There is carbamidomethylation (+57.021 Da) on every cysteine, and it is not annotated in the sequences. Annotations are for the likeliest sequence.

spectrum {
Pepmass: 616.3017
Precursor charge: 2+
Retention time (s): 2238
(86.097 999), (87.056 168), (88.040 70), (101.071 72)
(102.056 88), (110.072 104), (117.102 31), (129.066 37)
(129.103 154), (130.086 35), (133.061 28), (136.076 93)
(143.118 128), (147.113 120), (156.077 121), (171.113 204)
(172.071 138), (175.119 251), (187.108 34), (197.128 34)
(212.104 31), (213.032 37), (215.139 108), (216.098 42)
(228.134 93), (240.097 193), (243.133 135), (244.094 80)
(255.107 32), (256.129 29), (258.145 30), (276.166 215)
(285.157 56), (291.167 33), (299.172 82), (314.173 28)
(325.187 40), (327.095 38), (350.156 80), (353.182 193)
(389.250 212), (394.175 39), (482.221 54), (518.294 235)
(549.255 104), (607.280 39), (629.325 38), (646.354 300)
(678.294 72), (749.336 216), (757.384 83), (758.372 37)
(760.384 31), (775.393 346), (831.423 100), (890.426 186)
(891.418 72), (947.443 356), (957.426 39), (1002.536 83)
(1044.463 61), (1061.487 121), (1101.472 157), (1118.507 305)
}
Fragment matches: 86.097 [immonium L/I]; 87.056 [immonium N]; 88.040 [immonium D]; 101.071 [immonium Q]; 102.056 [immonium E]; 143.118 [a2]; 171.113 [b2]; 172.071 [internal-GN]; 175.119 [y1]; 197.128 [internal-LT-H2O]; 215.139 [internal-LT]; 243.133 [internal-EL]; 276.166 [y2]; 285.157 [b3]; 389.250 [y3]; 518.294 [y4]; 629.325 [y5-NH3]; 646.354 [y5]; 757.384 [y6-H2O]; 758.372 [y6-NH3]; 775.393 [y6]; 890.426 [y7]; 947.443 [y8]; 1044.463 [y9-NH3]; 1061.487 [y9]; 1101.472 [y10-NH3]; 1118.507 [y10]
Best hit: LGNGDEQELTR
Probability correct: 0.99
Calculated mass: 1230.5840 Da
Intensity explained: 66%
Backbone bonds with an ion: 10 of 10
Measured neutral mass: 1230.589 Da

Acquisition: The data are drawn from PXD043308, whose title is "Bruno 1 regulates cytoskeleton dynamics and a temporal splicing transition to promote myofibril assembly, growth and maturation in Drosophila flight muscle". Sample organism: Drosophila melanogaster. Sample details: material: flight muscle. Protein digestion was performed with trypsin. The instrument in this experiment was Q Exactive HF; ions were fragmented by HCD.